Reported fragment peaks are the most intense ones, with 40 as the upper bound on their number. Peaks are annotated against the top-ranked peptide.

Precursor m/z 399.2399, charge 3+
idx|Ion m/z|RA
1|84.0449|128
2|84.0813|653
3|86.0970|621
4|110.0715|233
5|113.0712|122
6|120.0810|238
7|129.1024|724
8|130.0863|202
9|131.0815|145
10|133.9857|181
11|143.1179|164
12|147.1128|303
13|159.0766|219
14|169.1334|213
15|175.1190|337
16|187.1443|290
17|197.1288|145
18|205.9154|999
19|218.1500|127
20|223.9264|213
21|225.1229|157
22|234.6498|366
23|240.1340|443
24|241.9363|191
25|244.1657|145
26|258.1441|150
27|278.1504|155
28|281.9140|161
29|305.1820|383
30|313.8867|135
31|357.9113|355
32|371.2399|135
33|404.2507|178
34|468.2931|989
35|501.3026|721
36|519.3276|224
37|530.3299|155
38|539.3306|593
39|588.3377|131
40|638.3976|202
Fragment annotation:
147.1128 → y1
218.1500 → y2
305.1820 → y3
404.2507 → y4
501.3026 → y5
588.3377 → y6
129.1024 → y1-H2O
130.0863 → y1-NH3
519.3276 → b5-H2O
240.1340 → VSA-H2O internal
258.1441 → VSA internal
84.0813 → imm(K-NH3)
86.0970 → imm(L/I)
Proposed sequence: KLPPTASPVSAK (99%)
Formula: C54H94N14O16 | Share of listed intensity explained: 40% | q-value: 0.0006 | Protein match: Protein deacetylase HDAC6 (Hdac6, Q9Z2V5) | Protein positions: 853-864 | Species: Mus musculus

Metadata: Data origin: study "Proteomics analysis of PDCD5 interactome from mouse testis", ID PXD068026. The sample was prepared from Mus musculus. Sample conditions: material: testis; genotype: wild type; extract: PDCD5 immunoprecipitate. The sample was digested using trypsin. MS/MS acquired on Q Exactive Plus. Charge deconvolution was applied to those fragments whose charge was readable.